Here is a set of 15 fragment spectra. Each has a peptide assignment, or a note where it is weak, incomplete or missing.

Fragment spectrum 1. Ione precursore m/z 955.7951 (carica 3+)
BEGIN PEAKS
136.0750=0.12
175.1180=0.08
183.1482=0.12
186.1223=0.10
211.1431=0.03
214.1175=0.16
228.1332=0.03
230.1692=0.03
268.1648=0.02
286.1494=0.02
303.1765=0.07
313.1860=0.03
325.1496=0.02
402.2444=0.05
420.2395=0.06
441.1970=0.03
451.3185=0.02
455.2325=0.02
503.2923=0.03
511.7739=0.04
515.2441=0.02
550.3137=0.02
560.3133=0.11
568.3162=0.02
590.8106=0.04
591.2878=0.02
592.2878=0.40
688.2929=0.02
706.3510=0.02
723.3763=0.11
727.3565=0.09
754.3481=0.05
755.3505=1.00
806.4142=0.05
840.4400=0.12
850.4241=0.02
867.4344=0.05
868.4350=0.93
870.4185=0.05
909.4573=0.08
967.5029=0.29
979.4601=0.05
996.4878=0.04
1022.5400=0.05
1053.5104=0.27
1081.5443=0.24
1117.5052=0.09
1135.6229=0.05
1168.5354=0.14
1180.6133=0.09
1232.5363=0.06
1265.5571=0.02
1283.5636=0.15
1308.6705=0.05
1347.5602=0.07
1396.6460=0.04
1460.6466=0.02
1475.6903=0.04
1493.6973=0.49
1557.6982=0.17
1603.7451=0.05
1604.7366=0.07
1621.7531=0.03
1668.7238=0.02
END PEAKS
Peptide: [+304.2071]-DGDYIVNVQPIDDGW[+3.9949]M[+15.9949]YGTVQR
Probability correct: 90%
Peak assignments:
y1 175.1180
y2 303.1765
y3 402.2444
y4 503.2923
y5 560.3133
y6 723.3763
y7 870.4185
y9 1117.5052
y10 1232.5363
y11 1347.5602
y12 1460.6466
y13 1557.6982
b1 420.2395
b3 592.2878
b4 755.3505
b5 868.4350
b6 967.5029
b7 1081.5443
b8 1180.6133
b9 1308.6705
y2-NH3 286.1494
y6-NH3 706.3510
y7-CH4SO 806.4142
y8-CH4SO 996.4878
y9-CH4SO 1053.5104
y10-CH4SO 1168.5354
y11-CH4SO 1283.5636
y12-CH4SO 1396.6460
y13-CH4SO 1493.6973
y14-CH4SO 1621.7531
y14-NH3 1668.7238
b5-H2O 850.4241
a4 727.3565
a5 840.4400
internal-PI-CO 183.1482
internal-VN-CO 186.1223
internal-PI 211.1431
internal-VN 214.1175
internal-VQ 228.1332
internal-VNV 313.1860
internal-PIDD 441.1970
internal-PIDDGW[+3.9949] 688.2929
imm(Y) 136.0750

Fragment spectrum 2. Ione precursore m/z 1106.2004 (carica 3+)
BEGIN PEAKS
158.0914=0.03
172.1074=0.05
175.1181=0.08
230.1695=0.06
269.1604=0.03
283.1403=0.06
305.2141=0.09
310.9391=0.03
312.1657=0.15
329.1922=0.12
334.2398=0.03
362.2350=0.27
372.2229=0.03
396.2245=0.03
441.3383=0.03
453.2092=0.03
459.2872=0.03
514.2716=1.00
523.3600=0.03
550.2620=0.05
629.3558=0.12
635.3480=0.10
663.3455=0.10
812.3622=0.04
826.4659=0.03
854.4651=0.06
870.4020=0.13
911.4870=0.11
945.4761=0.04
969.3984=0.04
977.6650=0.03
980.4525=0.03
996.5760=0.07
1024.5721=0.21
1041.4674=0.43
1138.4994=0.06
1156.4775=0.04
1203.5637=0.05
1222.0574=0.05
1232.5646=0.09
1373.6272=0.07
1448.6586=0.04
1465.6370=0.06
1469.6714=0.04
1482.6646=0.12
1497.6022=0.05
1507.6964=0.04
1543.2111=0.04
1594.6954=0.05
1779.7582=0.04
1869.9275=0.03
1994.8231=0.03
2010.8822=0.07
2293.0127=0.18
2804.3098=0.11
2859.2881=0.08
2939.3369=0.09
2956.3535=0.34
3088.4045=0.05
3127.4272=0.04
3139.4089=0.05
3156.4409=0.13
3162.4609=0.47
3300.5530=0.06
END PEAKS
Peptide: [+304.2071]-GPP[+15.9949]GPQGLPGQP[+15.9949]GTAGEP[+15.9949]GRDGNPGSDGQPGR
Probability correct: 30%
Could also be: [+304.2071]-GPP[+15.9949]GPQGLP[+15.9949]GQPGTAGEP[+15.9949]GRDGNPGSDGQPGR - 10%
The peaks do not settle the modification site.
Peak assignments, assuming the first:
y1 175.1181
y3 329.1922
y5 514.2716
y9 870.4020
y11 1041.4674
y15 1482.6646
y21 2010.8822
y24 2293.0127
b1 362.2350
b2 459.2872
b4 629.3558
b6 854.4651
b7 911.4870
b8 1024.5721
y1-NH3 158.0914
y3-NH3 312.1657
y15-NH3 1465.6370
y31-NH3 2+ 1469.6714
a1 334.2398
a6 826.4659
a8 996.5760
internal-GPQ 283.1403
internal-PQGL 396.2245
internal-P[+15.9949]GPQG 453.2092
internal-PP[+15.9949]GPQG 550.2620
cleaved tag 305.2141

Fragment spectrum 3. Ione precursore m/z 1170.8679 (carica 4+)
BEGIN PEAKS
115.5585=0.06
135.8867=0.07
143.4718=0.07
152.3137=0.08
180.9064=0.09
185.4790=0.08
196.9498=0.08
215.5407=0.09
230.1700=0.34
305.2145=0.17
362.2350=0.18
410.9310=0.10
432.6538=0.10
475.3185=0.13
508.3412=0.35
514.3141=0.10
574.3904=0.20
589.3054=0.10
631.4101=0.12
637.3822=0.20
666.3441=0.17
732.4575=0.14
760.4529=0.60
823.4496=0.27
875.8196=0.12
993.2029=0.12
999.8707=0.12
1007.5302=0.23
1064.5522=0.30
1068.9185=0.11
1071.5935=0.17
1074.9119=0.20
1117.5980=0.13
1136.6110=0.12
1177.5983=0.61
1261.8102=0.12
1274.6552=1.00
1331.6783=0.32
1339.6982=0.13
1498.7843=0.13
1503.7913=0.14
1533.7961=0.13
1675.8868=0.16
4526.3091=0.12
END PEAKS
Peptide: [+304.2071]-GLVGEP[+15.9949]GPAGSK[+304.2071]GESGNK[+304.2071]GEP[+15.9949]GSVGAQGPP[+15.9949]GPSGEEGK[+304.2071]
Probability correct: 35%
Peak assignments:
y2 508.3412
y3 637.3822
y5 823.4496
y7 1007.5302
y8 1064.5522
y9 1177.5983
y9 2+ 589.3054
y10 1274.6552
y11 1331.6783
y11 2+ 666.3441
b1 362.2350
b2 475.3185
b3 574.3904
b4 631.4101
b5 760.4529
a5 732.4575
cleaved tag 305.2145

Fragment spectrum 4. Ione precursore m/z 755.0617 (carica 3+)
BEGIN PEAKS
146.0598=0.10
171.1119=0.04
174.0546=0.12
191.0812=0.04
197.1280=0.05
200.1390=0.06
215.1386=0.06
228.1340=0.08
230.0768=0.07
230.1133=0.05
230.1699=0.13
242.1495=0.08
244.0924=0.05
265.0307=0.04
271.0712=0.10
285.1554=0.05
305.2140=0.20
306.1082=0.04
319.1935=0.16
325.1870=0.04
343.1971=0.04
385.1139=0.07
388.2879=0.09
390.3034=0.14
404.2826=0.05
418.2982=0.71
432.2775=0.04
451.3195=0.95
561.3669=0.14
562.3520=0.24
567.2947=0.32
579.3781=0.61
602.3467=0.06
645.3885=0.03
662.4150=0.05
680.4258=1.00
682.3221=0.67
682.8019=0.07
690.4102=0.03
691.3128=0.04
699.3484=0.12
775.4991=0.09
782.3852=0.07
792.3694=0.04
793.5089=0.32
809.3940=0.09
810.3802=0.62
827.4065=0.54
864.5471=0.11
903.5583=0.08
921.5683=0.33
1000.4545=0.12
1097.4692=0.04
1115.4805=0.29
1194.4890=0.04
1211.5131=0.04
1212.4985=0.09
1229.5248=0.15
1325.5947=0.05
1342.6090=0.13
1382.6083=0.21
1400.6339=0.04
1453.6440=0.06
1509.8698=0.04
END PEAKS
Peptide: [+304.2071]-IC[+45.9877]DQW[+3.9949]DNLGALTQK[+304.2071]
Probability correct: 40%
Peak assignments:
y1 451.3195
y2 579.3781
y3 680.4258
y4 793.5089
y5 864.5471
y6 921.5683
b1 418.2982
b2 567.2947
b3 682.3221
b4 810.3802
b5 1000.4545
b6 1115.4805
b7 1229.5248
b8 1342.6090
y2-H2O 561.3669
y2-NH3 562.3520
y3-H2O 662.4150
y4-H2O 775.4991
y6-H2O 903.5583
b4-H2O 792.3694
b6-H2O 1097.4692
b7-H2O 1211.5131
b7-NH3 1212.4985
b9-NH3 1382.6083
b10-NH3 1453.6440
a1 390.3034
a4 782.3852
internal-LG 171.1119
internal-LT-H2O 197.1280
internal-NL-CO 200.1390
internal-LT 215.1386
internal-NL 228.1340
internal-DN 230.0768
internal-TQ 230.1133
internal-LGA 242.1495
internal-DQ 244.0924
internal-C[+45.9877]D 265.0307
internal-NLG 285.1554
internal-W[+3.9949]D 306.1082
internal-LTQ-H2O 325.1870
internal-LTQ 343.1971
cleaved tag 305.2140

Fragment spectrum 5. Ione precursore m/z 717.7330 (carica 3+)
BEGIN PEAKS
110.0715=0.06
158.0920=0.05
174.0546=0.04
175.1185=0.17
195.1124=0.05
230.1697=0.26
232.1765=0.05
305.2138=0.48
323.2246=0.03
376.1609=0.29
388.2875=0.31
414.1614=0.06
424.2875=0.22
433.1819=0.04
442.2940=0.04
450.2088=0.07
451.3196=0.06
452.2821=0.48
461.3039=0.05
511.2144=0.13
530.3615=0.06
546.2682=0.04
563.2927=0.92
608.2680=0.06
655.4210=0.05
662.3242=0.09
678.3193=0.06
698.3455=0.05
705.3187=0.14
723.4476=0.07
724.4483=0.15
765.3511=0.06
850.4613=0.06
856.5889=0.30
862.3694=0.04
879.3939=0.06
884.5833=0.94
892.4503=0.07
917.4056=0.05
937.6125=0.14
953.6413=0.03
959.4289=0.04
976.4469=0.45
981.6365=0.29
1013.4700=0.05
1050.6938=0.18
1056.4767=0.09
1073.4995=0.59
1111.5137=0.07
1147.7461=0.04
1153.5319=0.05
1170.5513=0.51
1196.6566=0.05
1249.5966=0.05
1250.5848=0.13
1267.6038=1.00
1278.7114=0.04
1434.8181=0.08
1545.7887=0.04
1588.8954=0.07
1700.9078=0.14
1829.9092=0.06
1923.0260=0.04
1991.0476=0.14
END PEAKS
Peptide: [+304.2071]-FK[+304.2071]PPPPNSDIGW[+31.9898]R
Probability correct: 90%
Peak assignments:
y1 175.1185
y3 450.2088
y4 563.2927
y5 678.3193
y6 765.3511
y7 879.3939
y8 976.4469
y9 1073.4995
y10 1170.5513
y11 1267.6038
y12 2+ 850.4613
b1 452.2821
b2 884.5833
b3 981.6365
b9 1588.8954
y1-NH3 158.0920
y2-NH3 376.1609
y3-NH3 433.1819
y4-NH3 546.2682
y7-NH3 862.3694
y8-NH3 959.4289
y9-NH3 1056.4767
y10-NH3 1153.5319
y11-H2O 1249.5966
y11-NH3 1250.5848
a1 424.2875
a2 856.5889
a3 953.6413
internal-PP 195.1124
internal-PNSD 414.1614
internal-PPNSD 511.2144
internal-K[+304.2071]P 530.3615
internal-PPPNSD 608.2680
cleaved tag 305.2138

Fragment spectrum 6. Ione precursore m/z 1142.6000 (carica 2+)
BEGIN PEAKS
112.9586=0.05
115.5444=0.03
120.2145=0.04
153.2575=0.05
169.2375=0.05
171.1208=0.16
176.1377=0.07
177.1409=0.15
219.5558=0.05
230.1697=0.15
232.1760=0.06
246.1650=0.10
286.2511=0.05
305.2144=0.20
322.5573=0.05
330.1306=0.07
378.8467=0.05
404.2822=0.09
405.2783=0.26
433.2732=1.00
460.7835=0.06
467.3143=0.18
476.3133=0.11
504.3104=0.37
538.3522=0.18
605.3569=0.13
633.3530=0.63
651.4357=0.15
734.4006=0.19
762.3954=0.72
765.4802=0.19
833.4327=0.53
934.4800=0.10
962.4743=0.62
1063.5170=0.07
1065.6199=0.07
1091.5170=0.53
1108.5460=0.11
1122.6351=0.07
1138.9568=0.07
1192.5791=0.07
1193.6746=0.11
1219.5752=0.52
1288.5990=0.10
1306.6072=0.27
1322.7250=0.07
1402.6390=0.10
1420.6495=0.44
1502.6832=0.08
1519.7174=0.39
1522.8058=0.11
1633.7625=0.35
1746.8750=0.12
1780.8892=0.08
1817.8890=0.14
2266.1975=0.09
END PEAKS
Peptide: no peptide assigned

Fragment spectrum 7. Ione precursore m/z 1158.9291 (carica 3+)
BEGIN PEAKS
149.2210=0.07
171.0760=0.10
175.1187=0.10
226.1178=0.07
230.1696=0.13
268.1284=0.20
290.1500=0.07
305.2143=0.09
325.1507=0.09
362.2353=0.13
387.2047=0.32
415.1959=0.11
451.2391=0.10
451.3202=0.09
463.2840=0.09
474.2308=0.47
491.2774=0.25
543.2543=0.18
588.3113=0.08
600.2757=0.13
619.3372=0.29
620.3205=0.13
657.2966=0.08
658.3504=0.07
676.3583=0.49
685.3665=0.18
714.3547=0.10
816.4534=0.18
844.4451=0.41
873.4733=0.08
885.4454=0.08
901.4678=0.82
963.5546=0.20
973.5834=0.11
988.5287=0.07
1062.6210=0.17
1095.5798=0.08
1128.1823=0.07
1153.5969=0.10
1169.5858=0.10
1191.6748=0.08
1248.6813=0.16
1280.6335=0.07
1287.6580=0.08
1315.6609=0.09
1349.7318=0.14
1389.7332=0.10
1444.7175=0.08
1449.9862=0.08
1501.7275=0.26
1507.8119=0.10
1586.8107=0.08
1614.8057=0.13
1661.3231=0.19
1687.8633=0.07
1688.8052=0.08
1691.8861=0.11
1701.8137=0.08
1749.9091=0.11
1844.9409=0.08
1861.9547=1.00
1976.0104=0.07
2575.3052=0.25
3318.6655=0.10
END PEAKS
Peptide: [+304.2071]-GEQGPAGPP[+15.9949]GFQGLP[+15.9949]GPSGTTGEVGK[+304.2071]P[+15.9949]GER
Probability correct: 70%
Peak assignments:
y1 175.1187
y4 474.2308
y6 963.5546
y7 1062.6210
y9 1248.6813
y10 1349.7318
y12 1507.8119
y14 1691.8861
y16 1861.9547
y23 2+ 1287.6580
b1 362.2353
b2 491.2774
b3 619.3372
b4 676.3583
b6 844.4451
b7 901.4678
b11 1315.6609
y16-NH3 1844.9409
b4-H2O 658.3504
a2 463.2840
a6 816.4534
a7 873.4733
internal-P[+15.9949]G 171.0760
internal-GPA 226.1178
internal-GPP[+15.9949] 268.1284
internal-GPP[+15.9949]G 325.1507
internal-PP[+15.9949]GF 415.1959
internal-PP[+15.9949]GFQ 543.2543
internal-PP[+15.9949]GFQG 600.2757
cleaved tag 305.2143

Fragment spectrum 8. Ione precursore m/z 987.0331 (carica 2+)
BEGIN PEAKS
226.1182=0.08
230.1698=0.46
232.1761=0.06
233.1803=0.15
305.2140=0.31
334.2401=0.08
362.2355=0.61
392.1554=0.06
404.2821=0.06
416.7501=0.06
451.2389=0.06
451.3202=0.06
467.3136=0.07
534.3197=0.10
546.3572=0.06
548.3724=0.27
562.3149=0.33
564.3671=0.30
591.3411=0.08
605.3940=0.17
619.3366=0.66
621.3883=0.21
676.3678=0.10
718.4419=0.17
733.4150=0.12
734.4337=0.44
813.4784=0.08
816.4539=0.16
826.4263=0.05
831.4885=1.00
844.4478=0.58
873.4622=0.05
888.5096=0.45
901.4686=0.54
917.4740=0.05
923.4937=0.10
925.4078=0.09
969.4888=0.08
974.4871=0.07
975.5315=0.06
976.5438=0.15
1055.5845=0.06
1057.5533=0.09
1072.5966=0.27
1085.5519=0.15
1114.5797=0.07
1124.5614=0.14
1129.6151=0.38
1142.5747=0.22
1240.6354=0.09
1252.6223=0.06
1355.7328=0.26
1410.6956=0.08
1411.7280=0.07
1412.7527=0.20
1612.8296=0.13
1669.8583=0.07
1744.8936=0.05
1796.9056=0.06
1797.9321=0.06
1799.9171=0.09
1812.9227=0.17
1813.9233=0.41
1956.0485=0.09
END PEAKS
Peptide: [+304.2071]-GP[+15.9949]SGPQGPSGPP[+15.9949]GP[+15.9949]K[+304.2071]
Probability correct: 65%
Could also be: [+304.2071]-GP[+15.9949]SGPQGPSGP[+15.9949]P[+15.9949]GPK[+304.2071] - 5%
The peaks do not settle the modification site.
Peak assignments, assuming the first:
y1 451.3202
y2 564.3671
y3 621.3883
y4 734.4337
y5 831.4885
y6 888.5096
y8 1072.5966
y9 1129.6151
b1 362.2355
b3 562.3149
b4 619.3366
b6 844.4478
b7 901.4686
b9 1085.5519
b10 1142.5747
y2-H2O 546.3572
b10-H2O 1124.5614
a1 334.2401
a3 534.3197
a4 591.3411
a6 816.4539
a9 1057.5533
a10 1114.5797
internal-PQ 226.1182
cleaved tag 305.2140

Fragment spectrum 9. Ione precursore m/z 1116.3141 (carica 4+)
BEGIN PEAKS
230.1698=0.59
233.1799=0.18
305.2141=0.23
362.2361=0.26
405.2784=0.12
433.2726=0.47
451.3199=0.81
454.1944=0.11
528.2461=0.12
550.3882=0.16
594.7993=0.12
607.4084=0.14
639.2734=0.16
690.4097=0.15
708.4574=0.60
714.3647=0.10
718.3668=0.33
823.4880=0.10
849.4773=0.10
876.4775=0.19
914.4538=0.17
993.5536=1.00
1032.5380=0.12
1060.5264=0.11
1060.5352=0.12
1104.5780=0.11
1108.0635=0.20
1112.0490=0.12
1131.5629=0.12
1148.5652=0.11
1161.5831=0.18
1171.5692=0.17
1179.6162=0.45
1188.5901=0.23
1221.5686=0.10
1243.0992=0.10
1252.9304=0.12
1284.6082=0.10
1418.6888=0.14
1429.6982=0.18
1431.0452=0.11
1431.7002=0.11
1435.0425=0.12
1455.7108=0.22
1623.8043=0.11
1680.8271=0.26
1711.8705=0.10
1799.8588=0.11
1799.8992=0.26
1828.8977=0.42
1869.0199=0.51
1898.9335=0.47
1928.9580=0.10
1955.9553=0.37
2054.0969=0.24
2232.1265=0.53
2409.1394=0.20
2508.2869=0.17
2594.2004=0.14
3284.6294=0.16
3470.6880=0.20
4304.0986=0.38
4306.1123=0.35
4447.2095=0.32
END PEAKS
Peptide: [+304.2071]-GAP[+15.9949]GDRGEAGPP[+15.9949]GPAGFAGP[+15.9949]P[+15.9949]GADGQP[+15.9949]GAK[+304.2071]GEP[+15.9949]GDTGVK[+304.2071]
Probability correct: 55%
Could also be: [+304.2071]-GAP[+15.9949]GDRGEAGP[+15.9949]PGPAGFAGP[+15.9949]P[+15.9949]GADGQP[+15.9949]GAK[+304.2071]GEP[+15.9949]GDTGVK[+304.2071] - 15%
The peaks do not settle the modification site.
Peak assignments, assuming the first:
y1 451.3199
y2 550.3882
y3 607.4084
y4 708.4574
y5 823.4880
y7 993.5536
y9 1179.6162
b1 362.2361
b2 433.2726
b5 718.3668
b8 1060.5352
b9 1131.5629
b10 1188.5901
b10 2+ 594.7993
b13 1455.7108
b15 1623.8043
b16 1680.8271
b17 2+ 914.4538
b18 1898.9335
b19 1955.9553
y8-H2O 1104.5780
b10-NH3 1171.5692
a2 405.2784
a8 1032.5380
prec-NH3 4+ 1112.0490
internal-AK[+304.2071]GE 690.4097
cleaved tag 305.2141

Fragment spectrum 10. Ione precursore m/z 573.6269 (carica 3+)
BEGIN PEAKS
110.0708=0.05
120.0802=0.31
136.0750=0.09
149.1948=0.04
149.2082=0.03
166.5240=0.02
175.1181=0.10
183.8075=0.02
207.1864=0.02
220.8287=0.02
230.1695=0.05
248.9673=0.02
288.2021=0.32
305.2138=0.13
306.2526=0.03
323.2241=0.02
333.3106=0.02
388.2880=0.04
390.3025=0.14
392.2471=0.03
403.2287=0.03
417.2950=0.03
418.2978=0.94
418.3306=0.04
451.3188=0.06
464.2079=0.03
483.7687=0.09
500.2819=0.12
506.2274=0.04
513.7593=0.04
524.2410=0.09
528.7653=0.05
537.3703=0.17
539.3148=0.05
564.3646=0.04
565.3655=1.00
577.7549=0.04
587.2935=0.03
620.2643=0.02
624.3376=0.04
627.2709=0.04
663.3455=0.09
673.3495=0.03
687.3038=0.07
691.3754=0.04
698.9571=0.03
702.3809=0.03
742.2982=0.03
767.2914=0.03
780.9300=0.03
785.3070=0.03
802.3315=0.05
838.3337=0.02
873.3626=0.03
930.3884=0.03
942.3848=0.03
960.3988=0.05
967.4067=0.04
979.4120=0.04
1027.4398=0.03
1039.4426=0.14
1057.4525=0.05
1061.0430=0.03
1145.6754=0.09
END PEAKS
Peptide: [+304.2071]-LFPPSADYPDLR with an aluminium ion in place of three protons (+23.958 Da) (unlocalised)
Probability correct: 90%
Peak assignments:
y1 175.1181
y2 288.2021
y3 403.2287
y4 500.2819
y5 663.3455
y6 802.3315
y7 873.3626
y8 960.3988
y9 1057.4525
y10 2+ 577.7549
b1 418.2978
b2 565.3655
y6-NH3 785.3070
y8-H2O 942.3848
y9-H2O 1039.4426
a1 390.3025
a2 537.3703
imm(F) 120.0802
imm(Y) 136.0750
cleaved tag 305.2138

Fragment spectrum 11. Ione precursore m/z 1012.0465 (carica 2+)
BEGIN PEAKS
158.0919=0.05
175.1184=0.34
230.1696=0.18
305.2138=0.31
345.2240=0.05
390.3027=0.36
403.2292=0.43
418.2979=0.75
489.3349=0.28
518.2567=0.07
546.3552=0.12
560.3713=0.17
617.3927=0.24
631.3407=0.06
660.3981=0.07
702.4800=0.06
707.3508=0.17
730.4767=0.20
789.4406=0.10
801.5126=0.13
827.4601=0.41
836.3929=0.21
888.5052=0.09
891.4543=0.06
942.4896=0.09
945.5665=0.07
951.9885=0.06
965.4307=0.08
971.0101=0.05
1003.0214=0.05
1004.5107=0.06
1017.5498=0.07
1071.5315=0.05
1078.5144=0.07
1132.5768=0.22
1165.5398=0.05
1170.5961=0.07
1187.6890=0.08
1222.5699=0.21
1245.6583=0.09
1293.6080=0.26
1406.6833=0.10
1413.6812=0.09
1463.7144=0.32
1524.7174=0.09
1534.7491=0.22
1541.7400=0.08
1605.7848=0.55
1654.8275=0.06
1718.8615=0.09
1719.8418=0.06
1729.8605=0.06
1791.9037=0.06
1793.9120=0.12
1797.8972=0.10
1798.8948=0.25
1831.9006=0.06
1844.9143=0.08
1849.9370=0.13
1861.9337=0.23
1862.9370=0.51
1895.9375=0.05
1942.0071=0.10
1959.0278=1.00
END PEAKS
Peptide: [+304.2071]-LAAGLAGSLEEQM[+31.9898]AGLR
Probability correct: 85%
Peak assignments:
y1 175.1184
y3 345.2240
y6 707.3508
y7 836.3929
y8 965.4307
y9 1078.5144
y10 1165.5398
y11 1222.5699
y12 1293.6080
y13 1406.6833
y14 1463.7144
y15 1534.7491
y16 1605.7848
b1 418.2979
b2 489.3349
b3 560.3713
b4 617.3927
b5 730.4767
b6 801.5126
b8 945.5665
b10 1187.6890
y1-NH3 158.0919
b15-NH3 1718.8615
a1 390.3027
a5 702.4800
cleaved tag 305.2138

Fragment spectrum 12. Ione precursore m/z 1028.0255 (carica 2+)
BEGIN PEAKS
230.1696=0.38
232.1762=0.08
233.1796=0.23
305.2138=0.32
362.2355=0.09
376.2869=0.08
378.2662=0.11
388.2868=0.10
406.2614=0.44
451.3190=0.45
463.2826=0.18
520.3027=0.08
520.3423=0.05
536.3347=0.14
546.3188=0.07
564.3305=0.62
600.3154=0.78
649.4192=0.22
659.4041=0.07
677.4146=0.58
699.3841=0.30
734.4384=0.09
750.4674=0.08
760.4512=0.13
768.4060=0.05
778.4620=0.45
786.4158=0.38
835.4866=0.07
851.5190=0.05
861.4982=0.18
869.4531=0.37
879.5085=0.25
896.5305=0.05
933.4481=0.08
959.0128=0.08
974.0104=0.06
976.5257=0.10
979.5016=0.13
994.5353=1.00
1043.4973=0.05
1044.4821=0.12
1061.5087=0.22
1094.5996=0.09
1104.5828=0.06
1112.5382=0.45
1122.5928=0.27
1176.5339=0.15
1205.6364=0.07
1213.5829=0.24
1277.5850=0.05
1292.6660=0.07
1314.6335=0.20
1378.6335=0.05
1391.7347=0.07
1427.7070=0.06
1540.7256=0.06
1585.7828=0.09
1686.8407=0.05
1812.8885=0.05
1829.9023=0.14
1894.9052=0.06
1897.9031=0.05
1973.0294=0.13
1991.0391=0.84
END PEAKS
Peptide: [+304.2071]-TGTLTTN[+0.9840]QM[+15.9949]SVC[+45.9877]K[+304.2071]
Probability correct: 90%
Peak assignments:
y1 451.3190
y2 600.3154
y3 699.3841
y4 786.4158
y5 933.4481
y6 1061.5087
y7 1176.5339
y8 1277.5850
y9 1378.6335
b1 406.2614
b2 463.2826
b3 564.3305
b4 677.4146
b5 778.4620
b6 879.5085
b7 994.5353
b8 1122.5928
y4-H2O 768.4060
y5-CH4SO 869.4531
y6-H2O 1043.4973
y6-NH3 1044.4821
y7-CH4SO 1112.5382
y8-CH4SO 1213.5829
y9-CH4SO 1314.6335
y10-CH4SO 1427.7070
y12-CH4SO 1585.7828
b3-H2O 546.3188
b4-H2O 659.4041
b5-H2O 760.4512
b6-H2O 861.4982
b7-H2O 976.5257
b8-H2O 1104.5828
b9-CH4SO 1205.6364
b10-CH4SO 1292.6660
b11-CH4SO 1391.7347
b12-CH4SO 1540.7256
a1 378.2662
a3 536.3347
a4 649.4192
a5 750.4674
a6 851.5190
a8 1094.5996
cleaved tag 305.2138

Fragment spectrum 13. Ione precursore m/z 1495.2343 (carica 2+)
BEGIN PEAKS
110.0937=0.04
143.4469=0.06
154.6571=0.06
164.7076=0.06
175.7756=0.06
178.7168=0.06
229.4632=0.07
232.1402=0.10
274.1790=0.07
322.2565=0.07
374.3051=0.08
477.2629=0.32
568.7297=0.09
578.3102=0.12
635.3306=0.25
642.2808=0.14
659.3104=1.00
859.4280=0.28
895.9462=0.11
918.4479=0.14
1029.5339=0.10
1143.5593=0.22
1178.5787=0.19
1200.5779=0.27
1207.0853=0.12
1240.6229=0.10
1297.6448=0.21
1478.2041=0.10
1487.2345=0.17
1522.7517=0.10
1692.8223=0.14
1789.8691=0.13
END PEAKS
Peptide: [+304.2071]-GDTGP[+15.9949]P[+15.9949]GPQGPP[+15.9949]GPQGPNGLSIP[+15.9949]GEQGR
Probability correct: 70%
Peak assignments:
y2 232.1402
y6 659.3104
y8 859.4280
y10 1029.5339
y12 1240.6229
y15 1522.7517
y18 1789.8691
b2 477.2629
b3 578.3102
b4 635.3306
b7 918.4479
b9 1143.5593
b10 1200.5779
b11 1297.6448
b15 1692.8223
y6-NH3 642.2808

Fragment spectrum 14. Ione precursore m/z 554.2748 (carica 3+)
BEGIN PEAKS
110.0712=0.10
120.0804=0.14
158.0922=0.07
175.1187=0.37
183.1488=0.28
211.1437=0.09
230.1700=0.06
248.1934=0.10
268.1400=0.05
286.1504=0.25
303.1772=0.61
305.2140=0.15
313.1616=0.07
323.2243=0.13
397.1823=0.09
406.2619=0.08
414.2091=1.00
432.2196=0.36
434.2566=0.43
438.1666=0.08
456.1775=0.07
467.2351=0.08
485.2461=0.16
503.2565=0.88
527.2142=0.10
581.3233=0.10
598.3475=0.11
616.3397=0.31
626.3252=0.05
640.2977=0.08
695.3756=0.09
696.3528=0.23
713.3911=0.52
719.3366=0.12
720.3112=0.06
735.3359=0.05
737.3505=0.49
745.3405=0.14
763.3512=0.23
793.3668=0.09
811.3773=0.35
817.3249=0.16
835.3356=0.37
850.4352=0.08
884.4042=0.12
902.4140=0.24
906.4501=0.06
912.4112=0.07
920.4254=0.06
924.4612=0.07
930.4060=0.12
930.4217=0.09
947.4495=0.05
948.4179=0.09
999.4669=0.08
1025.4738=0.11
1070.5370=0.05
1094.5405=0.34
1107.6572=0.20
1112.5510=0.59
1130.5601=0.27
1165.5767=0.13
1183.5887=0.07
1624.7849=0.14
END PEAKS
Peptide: no peptide assigned

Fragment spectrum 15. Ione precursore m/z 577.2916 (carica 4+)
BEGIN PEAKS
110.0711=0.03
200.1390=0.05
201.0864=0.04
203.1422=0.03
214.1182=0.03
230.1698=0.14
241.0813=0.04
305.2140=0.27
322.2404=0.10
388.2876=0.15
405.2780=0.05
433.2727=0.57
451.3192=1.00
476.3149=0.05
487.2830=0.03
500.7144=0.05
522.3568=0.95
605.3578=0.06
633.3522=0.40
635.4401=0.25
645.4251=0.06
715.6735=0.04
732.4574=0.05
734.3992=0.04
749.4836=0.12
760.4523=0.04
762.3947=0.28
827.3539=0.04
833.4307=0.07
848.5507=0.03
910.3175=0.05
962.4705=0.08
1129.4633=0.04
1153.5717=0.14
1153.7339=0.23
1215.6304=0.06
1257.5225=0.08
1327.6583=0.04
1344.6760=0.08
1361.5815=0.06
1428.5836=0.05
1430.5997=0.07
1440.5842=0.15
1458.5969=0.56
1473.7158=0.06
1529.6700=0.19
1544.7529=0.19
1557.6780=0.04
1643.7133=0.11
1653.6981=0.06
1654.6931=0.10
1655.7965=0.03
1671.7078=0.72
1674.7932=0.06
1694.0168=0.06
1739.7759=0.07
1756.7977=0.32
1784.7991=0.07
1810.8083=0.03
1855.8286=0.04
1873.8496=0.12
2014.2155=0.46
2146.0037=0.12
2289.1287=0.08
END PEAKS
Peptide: [+304.2071]-QAEEAEEQSNVNLAK[+304.2071] plus a calcium ion in place of two protons (+37.947 Da), site not determined
Probability correct: 90%
Peak assignments:
y1 451.3192
y2 522.3568
y3 635.4401
y4 749.4836
y5 848.5507
y9 1344.6760
y10 1473.7158
y11 1544.7529
b1 433.2727
b3 633.3522
b4 762.3947
b5 833.4307
b6 962.4705
b7 1129.4633
b8 1257.5225
b10 1458.5969
b11 1557.6780
b12 1671.7078
b13 1784.7991
b14 1855.8286
y4-NH3 732.4574
y9-NH3 1327.6583
y12-H2O 1655.7965
b2-NH3 487.2830
b10-H2O 1440.5842
b12-H2O 1653.6981
b12-NH3 1654.6931
a1 405.2780
a2 476.3149
a3 605.3578
a4 734.3992
a10 1430.5997
a11 1529.6700
a12 1643.7133
a13 1756.7977
prec 2+ 1153.5717
internal-AE 201.0864
internal-NV 214.1182
cleaved tag 305.2140

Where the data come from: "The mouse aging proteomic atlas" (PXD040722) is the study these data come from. Species of origin: Mus musculus. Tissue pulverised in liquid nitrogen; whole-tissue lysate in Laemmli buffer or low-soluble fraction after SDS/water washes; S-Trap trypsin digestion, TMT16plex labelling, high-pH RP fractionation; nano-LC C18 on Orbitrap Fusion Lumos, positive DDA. Proteolysis: trypsin. The instrument was Orbitrap Fusion Lumos.